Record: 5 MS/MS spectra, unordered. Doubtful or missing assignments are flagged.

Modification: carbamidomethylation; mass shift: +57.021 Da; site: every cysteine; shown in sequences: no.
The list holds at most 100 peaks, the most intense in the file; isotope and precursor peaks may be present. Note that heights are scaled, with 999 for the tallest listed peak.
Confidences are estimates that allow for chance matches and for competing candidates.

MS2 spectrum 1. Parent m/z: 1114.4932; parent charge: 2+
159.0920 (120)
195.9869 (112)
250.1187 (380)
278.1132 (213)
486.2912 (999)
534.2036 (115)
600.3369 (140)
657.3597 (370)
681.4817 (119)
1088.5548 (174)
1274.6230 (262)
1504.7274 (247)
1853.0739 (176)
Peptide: NYDGSWTEWGNM(ox)IGNPIEK as its M+1 isotope
Assignment confidence: high, 90%
Formula: C98H139N25O33S
Monoisotopic mass: 2225.9688 Da
Share of listed intensity explained: 85%
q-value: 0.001
Assignments: 159.09 [imm. W], 250.12 [a2], 278.11 [b2], 486.29 [y4], 600.34 [y5], 657.36 [y6], 1088.55 [y10], 1274.62 [y11], 1504.73 [y13]

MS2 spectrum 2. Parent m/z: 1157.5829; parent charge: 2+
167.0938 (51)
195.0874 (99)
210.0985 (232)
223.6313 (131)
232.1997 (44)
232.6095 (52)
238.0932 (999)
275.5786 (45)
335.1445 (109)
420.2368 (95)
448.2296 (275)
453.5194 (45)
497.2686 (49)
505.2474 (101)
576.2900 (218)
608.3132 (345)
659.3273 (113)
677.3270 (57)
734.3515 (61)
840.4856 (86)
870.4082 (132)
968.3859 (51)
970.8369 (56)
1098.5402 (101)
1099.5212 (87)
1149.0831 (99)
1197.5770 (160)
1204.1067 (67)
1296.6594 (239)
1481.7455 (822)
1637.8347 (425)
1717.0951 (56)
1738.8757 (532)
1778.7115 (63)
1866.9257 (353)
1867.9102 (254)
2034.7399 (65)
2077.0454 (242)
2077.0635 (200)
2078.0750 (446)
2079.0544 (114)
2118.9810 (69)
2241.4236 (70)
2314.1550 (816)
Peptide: (carb)-GHPIGATGVGQVVEVFDQFTGR
Assignment confidence: high, 90%
Formula: C102H156N30O32
Monoisotopic mass: 2313.1502 Da
Share of listed intensity explained: 80%
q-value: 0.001
Assignments: 210.10 [a2], 238.09 [b2], 335.14 [b3], 420.24 [a4], 448.23 [b4], 497.27 [internal PIGATG], 505.25 [b5], 576.29 [b6], 608.31 [y5], 659.33 [b7-18], 677.33 [b7], 734.35 [b8], 870.41 [y7], 1098.54 [y9], 1149.08 [prec-17(2+)], 1197.58 [y10], 1296.66 [y11], 1481.75 [y13], 1637.83 [y15], 1738.88 [y16], 1866.93 [y18], 2077.06 [y20], 2078.08 [y20 isotope], 2314.16 [prec]

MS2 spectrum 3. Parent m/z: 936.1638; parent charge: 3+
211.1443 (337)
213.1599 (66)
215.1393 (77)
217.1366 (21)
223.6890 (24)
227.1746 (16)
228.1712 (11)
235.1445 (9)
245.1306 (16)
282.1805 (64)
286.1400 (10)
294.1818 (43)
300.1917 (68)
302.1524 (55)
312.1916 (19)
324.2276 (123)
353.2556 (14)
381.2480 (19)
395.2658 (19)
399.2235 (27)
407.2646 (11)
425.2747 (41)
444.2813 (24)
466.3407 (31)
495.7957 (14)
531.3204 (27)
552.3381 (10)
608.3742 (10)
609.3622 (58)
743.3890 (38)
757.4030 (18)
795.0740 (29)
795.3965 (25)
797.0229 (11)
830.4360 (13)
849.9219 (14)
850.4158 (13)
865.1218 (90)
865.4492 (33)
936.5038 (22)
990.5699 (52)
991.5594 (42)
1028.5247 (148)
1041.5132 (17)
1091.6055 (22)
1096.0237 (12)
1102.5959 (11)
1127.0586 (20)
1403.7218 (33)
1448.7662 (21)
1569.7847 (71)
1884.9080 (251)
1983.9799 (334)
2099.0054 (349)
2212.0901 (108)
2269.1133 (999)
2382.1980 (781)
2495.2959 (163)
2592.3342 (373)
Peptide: unidentified

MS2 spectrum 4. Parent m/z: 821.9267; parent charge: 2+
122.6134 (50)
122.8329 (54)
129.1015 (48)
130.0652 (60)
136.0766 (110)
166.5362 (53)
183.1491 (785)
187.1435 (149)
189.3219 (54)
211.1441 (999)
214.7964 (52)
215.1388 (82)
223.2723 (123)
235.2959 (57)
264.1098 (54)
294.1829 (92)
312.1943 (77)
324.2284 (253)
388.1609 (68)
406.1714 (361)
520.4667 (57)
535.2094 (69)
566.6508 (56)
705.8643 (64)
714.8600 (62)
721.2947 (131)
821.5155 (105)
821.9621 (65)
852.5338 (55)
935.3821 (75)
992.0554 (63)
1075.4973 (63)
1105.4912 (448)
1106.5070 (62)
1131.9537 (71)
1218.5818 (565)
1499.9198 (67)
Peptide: LTPLLGLDVWEHSY
Assignment confidence: very high, 99%
Formula: C78H115N17O22
Monoisotopic mass: 1641.8403 Da
Share of listed intensity explained: 78%
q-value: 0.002
Assignments: 136.08 [imm. Y], 183.15 [internal PL-28], 187.14 [a2], 211.14 [internal PL], 215.14 [b2], 294.18 [b3-18], 312.19 [b3], 324.23 [internal PLL], 388.16 [y3-18], 406.17 [y3], 535.21 [y4], 705.86 [y12-18(2+)], 714.86 [y12(2+)], 721.29 [y5], 935.38 [y7], 1105.49 [y9], 1218.58 [y10]

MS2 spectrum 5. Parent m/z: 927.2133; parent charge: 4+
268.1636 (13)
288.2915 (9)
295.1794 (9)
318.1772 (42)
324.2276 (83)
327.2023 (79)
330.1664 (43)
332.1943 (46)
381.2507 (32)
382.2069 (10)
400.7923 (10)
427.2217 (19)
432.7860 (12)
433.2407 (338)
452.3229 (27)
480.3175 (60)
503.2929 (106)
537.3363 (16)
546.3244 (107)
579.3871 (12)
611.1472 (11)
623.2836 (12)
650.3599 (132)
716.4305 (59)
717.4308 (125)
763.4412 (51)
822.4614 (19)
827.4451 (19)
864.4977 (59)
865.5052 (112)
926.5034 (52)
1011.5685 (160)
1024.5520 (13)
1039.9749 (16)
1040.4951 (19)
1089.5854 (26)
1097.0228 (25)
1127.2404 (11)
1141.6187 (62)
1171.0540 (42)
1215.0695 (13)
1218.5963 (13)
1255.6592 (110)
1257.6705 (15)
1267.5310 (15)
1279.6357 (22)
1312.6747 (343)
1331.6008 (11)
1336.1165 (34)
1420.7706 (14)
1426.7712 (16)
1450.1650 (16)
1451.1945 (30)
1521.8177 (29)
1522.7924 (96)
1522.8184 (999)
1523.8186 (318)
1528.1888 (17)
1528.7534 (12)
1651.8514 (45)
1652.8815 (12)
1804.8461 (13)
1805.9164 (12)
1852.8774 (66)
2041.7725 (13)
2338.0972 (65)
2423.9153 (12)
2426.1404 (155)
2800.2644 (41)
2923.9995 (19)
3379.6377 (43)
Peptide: LNVPIIGVVENMSFLNCPHCNEQIYLFGKGGGK as its M+1 isotope
Assignment confidence: high, 90%
Formula: C165H258N44O47S3
Monoisotopic mass: 3703.8313 Da
Share of listed intensity explained: 15%
Assignments: 318.18 [y4], 327.20 [b3], 503.29 [y6], 537.34 [b5], 650.36 [y7], 763.44 [y8], 1039.97 [y18(2+)], 1336.12 [y23(2+)], 1450.17 [y25(2+)], 1528.19 [y27(2+)], 1804.85 [y16], 2426.14 [y21], 2800.26 [y24]

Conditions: The specimen is from Nitrososphaera viennensis EN76. Protease: trypsin. The mass spectrometer was Q Exactive Plus. Multiply charged fragments may be listed at their singly charged m/z, since the data were charge-deconvoluted.